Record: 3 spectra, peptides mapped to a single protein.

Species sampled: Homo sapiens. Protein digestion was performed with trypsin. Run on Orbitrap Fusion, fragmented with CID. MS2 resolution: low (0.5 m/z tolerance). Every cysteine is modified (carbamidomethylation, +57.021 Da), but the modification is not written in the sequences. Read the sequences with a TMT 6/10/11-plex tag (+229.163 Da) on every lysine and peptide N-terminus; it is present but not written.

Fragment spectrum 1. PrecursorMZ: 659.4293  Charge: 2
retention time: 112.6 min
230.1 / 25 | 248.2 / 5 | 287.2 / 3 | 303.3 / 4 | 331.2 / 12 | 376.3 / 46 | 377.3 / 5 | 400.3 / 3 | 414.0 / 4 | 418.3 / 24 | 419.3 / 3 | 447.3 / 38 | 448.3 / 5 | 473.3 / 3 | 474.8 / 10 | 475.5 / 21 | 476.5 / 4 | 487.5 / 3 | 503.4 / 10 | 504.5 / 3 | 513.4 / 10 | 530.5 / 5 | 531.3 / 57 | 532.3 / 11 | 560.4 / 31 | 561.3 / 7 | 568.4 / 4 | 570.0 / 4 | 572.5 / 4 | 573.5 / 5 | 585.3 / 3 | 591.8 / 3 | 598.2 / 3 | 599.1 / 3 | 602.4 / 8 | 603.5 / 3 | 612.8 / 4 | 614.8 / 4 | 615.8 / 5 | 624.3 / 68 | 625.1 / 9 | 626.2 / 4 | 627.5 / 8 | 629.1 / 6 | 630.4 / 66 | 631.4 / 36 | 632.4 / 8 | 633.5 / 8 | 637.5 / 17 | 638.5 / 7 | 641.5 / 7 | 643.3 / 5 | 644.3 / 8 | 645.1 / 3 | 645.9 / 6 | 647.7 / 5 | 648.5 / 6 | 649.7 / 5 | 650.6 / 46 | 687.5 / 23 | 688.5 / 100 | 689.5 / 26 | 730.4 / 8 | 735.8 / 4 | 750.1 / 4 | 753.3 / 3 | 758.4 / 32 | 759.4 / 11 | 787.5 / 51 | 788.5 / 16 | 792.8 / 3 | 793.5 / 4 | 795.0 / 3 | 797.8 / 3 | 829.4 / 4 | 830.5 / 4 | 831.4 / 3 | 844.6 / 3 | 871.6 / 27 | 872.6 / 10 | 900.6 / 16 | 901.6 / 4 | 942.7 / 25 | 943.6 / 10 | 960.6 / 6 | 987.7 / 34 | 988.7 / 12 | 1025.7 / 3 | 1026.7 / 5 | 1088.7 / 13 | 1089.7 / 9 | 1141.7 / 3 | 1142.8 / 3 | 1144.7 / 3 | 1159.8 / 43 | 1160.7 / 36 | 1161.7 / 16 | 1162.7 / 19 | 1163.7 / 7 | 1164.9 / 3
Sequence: TSLVGALAK
Estimated confidence: 99%
Labelled peaks: 303.3 a1 | 331.2 b1 | 376.3 y1 | 377.3 y1 13C | 400.3 b2-H2O | 418.3 b2 | 419.3 b2 13C | 447.3 y2 | 448.3 y2 13C | 503.4 a3 | 513.4 b3-H2O | 531.3 b3 | 532.3 b3 13C | 560.4 y3 | 561.3 y3 13C | 602.4 a4 | 630.4 b4 | 650.6 prec-H2O^2 | 687.5 b5 | 688.5 y5 | 689.5 y5 13C | 730.4 a6 | 758.4 b6 | 759.4 b6 13C | 787.5 y6 | 788.5 y6 13C | 871.6 b7 | 872.6 b7 13C | 900.6 y7 | 901.6 y7 13C | 942.7 b8 | 943.6 b8 13C | 987.7 y8 | 988.7 y8 13C

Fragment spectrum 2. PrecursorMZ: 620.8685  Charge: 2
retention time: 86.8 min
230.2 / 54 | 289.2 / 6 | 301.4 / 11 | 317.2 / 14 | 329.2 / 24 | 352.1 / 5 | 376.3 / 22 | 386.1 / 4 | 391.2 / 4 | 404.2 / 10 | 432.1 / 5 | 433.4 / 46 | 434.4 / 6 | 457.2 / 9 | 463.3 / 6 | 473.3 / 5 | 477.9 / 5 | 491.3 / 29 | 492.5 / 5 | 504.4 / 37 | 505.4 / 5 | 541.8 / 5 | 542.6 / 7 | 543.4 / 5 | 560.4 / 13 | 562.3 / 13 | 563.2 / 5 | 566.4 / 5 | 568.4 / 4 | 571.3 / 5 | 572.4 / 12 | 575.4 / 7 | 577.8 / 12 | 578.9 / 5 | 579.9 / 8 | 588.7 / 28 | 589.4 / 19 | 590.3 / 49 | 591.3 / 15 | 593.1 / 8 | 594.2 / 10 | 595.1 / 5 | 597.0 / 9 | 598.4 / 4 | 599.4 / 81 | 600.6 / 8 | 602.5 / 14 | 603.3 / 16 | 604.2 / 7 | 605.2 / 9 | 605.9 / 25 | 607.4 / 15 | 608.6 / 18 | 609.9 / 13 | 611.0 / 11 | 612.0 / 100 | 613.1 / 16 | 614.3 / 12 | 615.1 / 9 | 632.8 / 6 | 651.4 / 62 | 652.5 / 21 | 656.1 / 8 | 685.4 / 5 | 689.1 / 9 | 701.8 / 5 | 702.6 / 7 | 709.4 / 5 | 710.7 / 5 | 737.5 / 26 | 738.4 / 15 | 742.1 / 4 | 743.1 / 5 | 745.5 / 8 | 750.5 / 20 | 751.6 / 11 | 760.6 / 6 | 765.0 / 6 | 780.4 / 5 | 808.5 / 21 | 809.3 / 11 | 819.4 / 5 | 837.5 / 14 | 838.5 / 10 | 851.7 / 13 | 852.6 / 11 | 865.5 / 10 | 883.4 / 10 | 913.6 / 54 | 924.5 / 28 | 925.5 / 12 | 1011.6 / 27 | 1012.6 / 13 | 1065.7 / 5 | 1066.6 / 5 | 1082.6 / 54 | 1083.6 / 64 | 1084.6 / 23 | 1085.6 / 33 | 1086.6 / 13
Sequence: SSSVFAGK
Estimated confidence: 99%
Labelled peaks: 289.2 a1 | 317.2 b1 | 376.3 y1 or a2 | 404.2 b2 | 433.4 y2 | 434.4 y2 13C | 463.3 a3 | 473.3 b3-H2O | 491.3 b3 | 492.5 b3 13C | 504.4 y3 | 505.4 y3 13C | 562.3 a4 | 572.4 b4-H2O | 590.3 b4 | 591.3 b4 13C | 612.0 prec-H2O^2 | 651.4 y4 | 652.5 y4 13C | 709.4 a5 | 737.5 b5 | 738.4 b5 13C | 750.5 y5 | 751.6 y5 13C | 808.5 b6 | 809.3 b6 13C | 819.4 y6-H2O | 837.5 y6 | 838.5 y6 13C | 865.5 b7 | 924.5 y7 | 925.5 y7 13C

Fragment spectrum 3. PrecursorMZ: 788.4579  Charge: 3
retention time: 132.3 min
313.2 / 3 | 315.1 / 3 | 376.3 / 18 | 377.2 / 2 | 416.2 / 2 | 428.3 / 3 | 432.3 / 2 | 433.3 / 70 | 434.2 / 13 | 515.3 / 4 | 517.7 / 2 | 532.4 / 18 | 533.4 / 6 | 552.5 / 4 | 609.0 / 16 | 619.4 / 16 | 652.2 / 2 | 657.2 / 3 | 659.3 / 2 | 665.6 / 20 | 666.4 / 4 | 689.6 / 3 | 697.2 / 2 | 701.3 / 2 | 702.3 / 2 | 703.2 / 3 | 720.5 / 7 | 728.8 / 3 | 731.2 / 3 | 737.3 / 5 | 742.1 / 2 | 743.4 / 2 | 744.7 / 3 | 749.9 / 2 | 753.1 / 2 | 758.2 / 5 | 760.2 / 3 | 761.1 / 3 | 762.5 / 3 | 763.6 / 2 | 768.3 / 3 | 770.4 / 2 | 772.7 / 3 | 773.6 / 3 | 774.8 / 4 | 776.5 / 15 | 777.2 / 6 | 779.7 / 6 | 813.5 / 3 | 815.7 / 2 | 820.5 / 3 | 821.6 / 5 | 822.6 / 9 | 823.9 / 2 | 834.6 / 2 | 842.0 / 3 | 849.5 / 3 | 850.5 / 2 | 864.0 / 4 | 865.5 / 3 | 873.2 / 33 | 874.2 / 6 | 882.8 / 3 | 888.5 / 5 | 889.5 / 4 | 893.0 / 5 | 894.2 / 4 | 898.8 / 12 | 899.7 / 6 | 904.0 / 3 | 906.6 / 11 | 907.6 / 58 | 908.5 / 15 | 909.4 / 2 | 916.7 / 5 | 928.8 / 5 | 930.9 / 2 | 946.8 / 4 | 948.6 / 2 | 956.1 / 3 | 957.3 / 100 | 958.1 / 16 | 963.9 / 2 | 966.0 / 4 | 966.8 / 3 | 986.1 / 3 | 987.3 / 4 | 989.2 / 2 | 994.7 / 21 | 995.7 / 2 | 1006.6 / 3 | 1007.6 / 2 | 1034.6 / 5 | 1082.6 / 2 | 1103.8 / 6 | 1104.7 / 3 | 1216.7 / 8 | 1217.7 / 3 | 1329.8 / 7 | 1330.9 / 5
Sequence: VVSAGTYPVLIQGETSVGK
Estimated confidence: 99%
Labelled peaks: 376.3 y1 | 377.2 y1 13C | 428.3 b2 | 433.3 y2 | 434.2 y2 13C | 532.4 y3 | 533.4 y3 13C | 609.0 b10^2 | 619.4 y4 | 665.6 b11^2 | 822.6 b14^2 | 849.5 y6 | 873.2 b15^2 | 888.5 y7-H2O | 889.5 y7-H2O 13C | 906.6 y7 | 907.6 b7 or b16-H2O^2 | 957.3 b17-H2O^2 | 994.7 b18^2 | 1034.6 y8 | 1216.7 b10 | 1217.7 b10 13C | 1329.8 b11 | 1330.9 b11 13C

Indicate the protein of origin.
Midasin (MDN1, Q9NU22).